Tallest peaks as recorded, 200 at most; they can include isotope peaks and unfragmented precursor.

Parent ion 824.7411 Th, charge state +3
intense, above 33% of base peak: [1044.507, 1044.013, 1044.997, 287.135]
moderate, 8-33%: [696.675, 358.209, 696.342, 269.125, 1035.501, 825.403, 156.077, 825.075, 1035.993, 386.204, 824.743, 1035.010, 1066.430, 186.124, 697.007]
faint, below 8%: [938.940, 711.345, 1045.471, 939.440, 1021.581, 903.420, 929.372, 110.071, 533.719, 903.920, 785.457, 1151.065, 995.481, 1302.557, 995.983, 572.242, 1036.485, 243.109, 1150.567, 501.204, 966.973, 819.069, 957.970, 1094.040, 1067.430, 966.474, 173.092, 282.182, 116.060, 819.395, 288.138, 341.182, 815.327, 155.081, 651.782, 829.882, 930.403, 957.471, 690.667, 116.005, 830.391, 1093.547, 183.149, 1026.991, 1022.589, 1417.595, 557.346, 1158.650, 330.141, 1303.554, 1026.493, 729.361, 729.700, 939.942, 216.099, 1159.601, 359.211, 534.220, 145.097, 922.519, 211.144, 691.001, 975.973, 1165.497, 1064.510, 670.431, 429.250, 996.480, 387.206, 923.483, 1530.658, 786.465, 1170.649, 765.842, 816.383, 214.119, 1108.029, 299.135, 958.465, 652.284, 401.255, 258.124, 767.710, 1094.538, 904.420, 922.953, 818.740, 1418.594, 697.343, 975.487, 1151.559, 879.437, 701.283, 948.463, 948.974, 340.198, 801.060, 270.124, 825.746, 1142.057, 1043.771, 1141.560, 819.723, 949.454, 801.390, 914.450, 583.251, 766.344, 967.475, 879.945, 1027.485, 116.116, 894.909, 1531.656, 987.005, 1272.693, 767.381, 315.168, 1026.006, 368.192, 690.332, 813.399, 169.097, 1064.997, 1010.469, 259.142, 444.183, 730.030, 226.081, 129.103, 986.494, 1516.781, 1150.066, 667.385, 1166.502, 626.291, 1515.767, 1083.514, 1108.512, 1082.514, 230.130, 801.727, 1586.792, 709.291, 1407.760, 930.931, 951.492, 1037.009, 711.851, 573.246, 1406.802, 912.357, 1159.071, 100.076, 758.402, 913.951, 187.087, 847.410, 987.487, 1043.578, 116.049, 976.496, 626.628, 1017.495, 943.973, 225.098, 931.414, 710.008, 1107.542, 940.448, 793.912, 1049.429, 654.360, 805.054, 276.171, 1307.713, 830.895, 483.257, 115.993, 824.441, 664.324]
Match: ATNVPLAFKIDHVHNNEAGNSSH
Confidence: 0.99
Formula: C106H162N34O35
Theoretical neutral mass: 2471.1942 Da
Error: +2.9 ppm
Intensity explained: 68%
Bond coverage: 22 of 22
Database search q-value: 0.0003
Protein: Copper-binding protein MbnP-like domain-containing protein (Celly_0910, F0RDJ4)
Position in protein: 254-276
Measured neutral mass: 2471.201 Da
Peptide ends: one end was not made by the enzyme
Order not shown by the fragments: none
Marked peaks: 156.077 y1, 243.109 y2, 330.141 y3, 444.183 y4, 501.204 y5, 572.242 y6, 701.283 y7, 815.327 y8, 929.372 y9, 1066.430 y10, 533.719 y10(2+), 1165.497 y11, 583.251 y11(2+), 1302.557 y12, 651.782 y12(2+), 1417.595 y13, 709.291 y13(2+), 1530.658 y14, 765.842 y14(2+), 829.882 y15(2+), 903.420 y16(2+), 938.940 y17(2+), 995.481 y18(2+), 1044.013 y19(2+), 1093.547 y20(2+), 729.361 y20(3+), 1150.567 y21(2+), 767.381 y21(3+), 801.060 y22(3+), 173.092 b2, 287.135 b3, 386.204 b4, 483.257 b5, 667.385 b7, 1170.649 b11, 1307.713 b12, 654.360 b12(2+), 1159.071 b22(2+), 225.098 y2-H2O, 894.909 y16-NH3(2+), 1035.010 y19-H2O(2+), 1035.501 y19-NH3(2+), 1141.560 y21-H2O(2+), 155.081 b2-H2O, 269.125 b3-H2O, 368.192 b4-H2O, 1150.066 b22-H2O(2+), 145.097 a2, 259.142 a3, 358.209 a4, 818.740 prec-H2O(3+), 819.069 prec-NH3(3+), 824.743 prec(3+), 183.149 internal PL-CO, 186.124 internal NV-CO, 211.144 internal PL, 214.119 internal NV, 216.099 internal TN, 276.171 internal FK, 282.182 internal PLA, 315.168 internal TNV, 429.250 internal PLAF, 557.346 internal PLAFK, 670.431 internal PLAFKI, 110.071 immonium H, 288.138 b3 isotope, 359.211 a4 isotope, 387.206 b4 isotope, 534.220 y10(2+) isotope, 573.246 y6 isotope, 652.284 y12(2+) isotope, 729.700 y20(3+) isotope, 730.030 y20(3+) 2nd isotope, 766.344 y14(2+) isotope, 767.710 y21(3+) isotope, 801.390 y22(3+) isotope, 801.727 y22(3+) 2nd isotope, 825.075 prec(3+) isotope, 825.403 prec(3+) 2nd isotope, 830.391 y15(2+) isotope, 830.895 y15(2+) 2nd isotope, 903.920 y16(2+) isotope, 904.420 y16(2+) 2nd isotope, 939.440 y17(2+) isotope, 939.942 y17(2+) 2nd isotope, 940.448 y17(2+) 3rd isotope, 995.983 y18(2+) isotope, 996.480 y18(2+) 2nd isotope, 1044.507 y19(2+) isotope, 1067.430 y10 isotope, 1094.040 y20(2+) isotope, 1094.538 y20(2+) 2nd isotope, 1142.057 y21-H2O(2+) isotope, 1151.065 y21(2+) isotope, 1151.559 y21(2+) 2nd isotope, 1166.502 y11 isotope, 1303.554 y12 isotope, 1418.594 y13 isotope, 1531.656 y14 isotope

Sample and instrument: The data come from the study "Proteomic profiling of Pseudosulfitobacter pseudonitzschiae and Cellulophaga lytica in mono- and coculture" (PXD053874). Species in the dataset: Cellulophaga lytica and Pseudosulfitobacter pseudonitzschiae. The sample: material: cells from agar colonies; medium: RMAR agar (1.2% agar). The digest was prepared with trypsin. Spectra were acquired by HCD fragmentation; the instrument was Orbitrap Exploris 480.